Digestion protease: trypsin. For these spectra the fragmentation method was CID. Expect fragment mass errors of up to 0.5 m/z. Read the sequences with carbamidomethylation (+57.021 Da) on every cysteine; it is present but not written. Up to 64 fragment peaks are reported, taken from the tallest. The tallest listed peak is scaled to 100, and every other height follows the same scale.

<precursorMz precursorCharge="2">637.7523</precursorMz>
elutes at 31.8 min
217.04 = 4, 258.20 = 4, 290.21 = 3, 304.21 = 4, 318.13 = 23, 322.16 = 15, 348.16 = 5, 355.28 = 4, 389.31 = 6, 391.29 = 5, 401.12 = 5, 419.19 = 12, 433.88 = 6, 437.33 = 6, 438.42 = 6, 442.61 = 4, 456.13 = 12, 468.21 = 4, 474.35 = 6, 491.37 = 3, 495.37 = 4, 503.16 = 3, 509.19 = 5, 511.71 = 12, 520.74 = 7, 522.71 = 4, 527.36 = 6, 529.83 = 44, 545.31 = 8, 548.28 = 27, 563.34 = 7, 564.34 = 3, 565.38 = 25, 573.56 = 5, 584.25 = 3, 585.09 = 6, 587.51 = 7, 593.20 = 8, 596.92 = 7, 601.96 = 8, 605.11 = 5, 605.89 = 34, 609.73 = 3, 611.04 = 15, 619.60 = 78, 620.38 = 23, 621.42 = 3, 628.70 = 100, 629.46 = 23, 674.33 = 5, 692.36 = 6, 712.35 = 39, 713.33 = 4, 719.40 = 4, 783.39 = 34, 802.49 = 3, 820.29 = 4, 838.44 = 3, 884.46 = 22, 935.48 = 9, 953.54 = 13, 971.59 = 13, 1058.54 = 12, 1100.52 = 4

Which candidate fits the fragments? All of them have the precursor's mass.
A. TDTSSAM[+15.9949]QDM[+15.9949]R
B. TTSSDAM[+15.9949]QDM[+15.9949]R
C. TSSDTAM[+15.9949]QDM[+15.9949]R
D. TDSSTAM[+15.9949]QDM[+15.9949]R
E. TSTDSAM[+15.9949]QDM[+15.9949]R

Selected: D, TDSSTAM[+15.9949]QDM[+15.9949]R. Matched b and y ions per candidate: 14 for A, 11 for B, 13 for C, 18 for D and 11 for E.

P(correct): 99%
Assigned peaks: 628.70 -> p-H2O 2+ | 529.83 -> y9 2+ | 712.35 -> y5 | 783.39 -> y6 | 548.28 -> y4-NH3 | 565.38 -> y4 | 884.46 -> y7 | 322.16 -> y2 | 953.54 -> b9 | 971.59 -> y8 | 1058.54 -> y9 | 419.19 -> y3-H2O | 935.48 -> b9-H2O | 545.31 -> b6-H2O | 563.34 -> b6 | 437.33 -> y3 | 474.35 -> b5-H2O | 692.36 -> b7-H2O | 391.29 -> b4 | 217.04 -> b2 | 713.33 -> y5 isotope | 1100.52 -> b10 | 564.34 -> b6 isotope | 838.44 -> b8